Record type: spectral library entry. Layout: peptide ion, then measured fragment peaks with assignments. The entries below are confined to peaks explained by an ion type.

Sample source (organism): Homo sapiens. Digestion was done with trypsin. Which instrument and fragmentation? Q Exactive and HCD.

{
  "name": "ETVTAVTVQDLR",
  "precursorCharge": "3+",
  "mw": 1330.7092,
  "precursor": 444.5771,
  "peaks": [[101.0711, 6, "imm. Q"], [102.0553, 3, "a1"], [145.0969, 6, "int. TA-CO"], [158.0920, 4, "y1-NH3"], [173.0919, 11, "int. TA"], [173.1283, 32, "int. TV-CO"], [175.1187, 23, "y1"], [183.1127, 8, "int. TV-H2O"], [201.1231, 18, "int. TV"], [213.0870, 10, "b2-H2O"], [229.1180, 3, "int. DL"], [231.0971, 4, "b2"], [244.0923, 4, "int. QD"], [257.1426, 5, "y4-H2O 2+"], [266.1493, 5, "y4 2+"], [271.1758, 4, "y2-NH3"], [288.2025, 100, "y2"], [312.1548, 8, "b3-H2O"], [373.2076, 5, "int. TVTA"], [403.2291, 22, "y3"], [413.2024, 13, "b4-H2O"], [431.2124, 3, "b4"], [484.2390, 19, "b5-H2O"], [502.2495, 6, "b5"], [513.2772, 6, "y4-H2O"], [514.2609, 13, "y4-NH3"], [531.2875, 73, "y4"], [583.3066, 5, "b6-H2O"], [630.3554, 31, "y5"], [684.3546, 4, "b7-H2O"], [731.4025, 37, "y6"], [830.4694, 7, "y7"]]
}
Conf.: confident

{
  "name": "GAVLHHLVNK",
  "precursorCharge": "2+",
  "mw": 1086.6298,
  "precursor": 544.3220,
  "peaks": [[101.0711, 6, "a2"], [110.0713, 22, "imm. H"], [129.1020, 100, "y1-H2O"], [130.0859, 21, "y1-NH3"], [147.1124, 35, "y1"], [223.1545, 3, "int. LH-CO"], [228.1339, 32, "b3"], [244.1284, 10, "y2-NH3"], [251.1500, 9, "int. LH"], [261.1551, 31, "y2"], [275.1240, 9, "int. HH"], [350.2176, 8, "int. VLH"], [360.2226, 7, "y3"], [374.2155, 10, "y6 2+"], [388.2081, 7, "int. LHH"], [430.7579, 5, "y7 2+"], [450.2812, 7, "a5"], [473.3072, 10, "y4"], [478.2754, 14, "b5"], [480.2900, 6, "y8 2+"], [487.2751, 5, "int. VLHH"], [587.3375, 6, "a6"], [610.3649, 24, "y5"], [615.3341, 19, "b6"], [728.4182, 21, "b7"], [747.4241, 25, "y6"], [827.4861, 17, "b8"], [860.5037, 13, "y7"], [941.5272, 5, "b9"]]
}
Conf.: confident

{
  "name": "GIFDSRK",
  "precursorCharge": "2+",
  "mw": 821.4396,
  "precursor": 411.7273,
  "peaks": [[120.0808, 39, "imm. F"], [129.1021, 5, "y1-H2O"], [130.0861, 2, "y1-NH3"], [143.1176, 100, "a2"], [147.1125, 3, "y1"], [171.1126, 11, "b2"], [235.1075, 3, "int. FD-CO"], [244.1407, 2, "int. SR"], [253.1394, 2, "y4 2+"], [263.1024, 3, "int. FD"], [303.2134, 1, "y2"], [317.6681, 2, "y5-H2O 2+"], [326.6738, 25, "y5 2+"], [372.2343, 1, "y3-H2O"], [373.2184, 3, "y3-NH3"], [383.2157, 2, "y6 2+"], [390.2452, 54, "y3"], [487.2608, 2, "y4-H2O"], [488.2458, 1, "y4-NH3"], [505.2718, 36, "y4"], [506.2343, 3, "int. FDSR"], [634.3295, 4, "y5-H2O"], [635.3135, 3, "y5-NH3"], [652.3395, 78, "y5"]]
}
Conf.: confident

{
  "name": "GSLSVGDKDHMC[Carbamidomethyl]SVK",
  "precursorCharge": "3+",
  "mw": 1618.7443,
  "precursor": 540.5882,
  "peaks": [[110.0713, 26, "imm. H"], [117.0658, 10, "a2"], [129.1020, 30, "y1-H2O"], [130.0860, 14, "y1-NH3"], [145.0604, 11, "b2"], [147.1124, 22, "y1"], [159.1124, 31, "int. SV-CO"], [173.1281, 21, "int. SL-CO"], [187.1073, 11, "int. SV"], [201.1230, 12, "int. SL"], [240.1337, 21, "b3-H2O"], [244.1288, 5, "int. DK"], [246.1808, 6, "y2"], [258.1444, 4, "b3"], [327.1656, 9, "b4-H2O"], [333.2124, 7, "y3"], [345.1762, 6, "b4"], [359.1546, 3, "int. DKD"], [416.1766, 5, "int. GDKD"], [493.2424, 13, "y4"], [502.7346, 17, "y8 2+"], [560.2484, 6, "y9 2+"], [579.7536, 8, "y10-H2O 2+"], [588.7583, 71, "y10 2+"], [624.2817, 15, "y5"], [629.2875, 4, "y11-H2O 2+"], [638.2925, 43, "y11 2+"], [672.8030, 11, "y12-H2O 2+"], [681.8081, 100, "y12 2+"], [738.3504, 14, "y13 2+"], [761.3404, 21, "y6"], [858.3569, 4, "y7-H2O"], [876.3669, 20, "y7"], [1004.4625, 7, "y8"], [1176.5096, 18, "y10"]]
}
Conf.: confident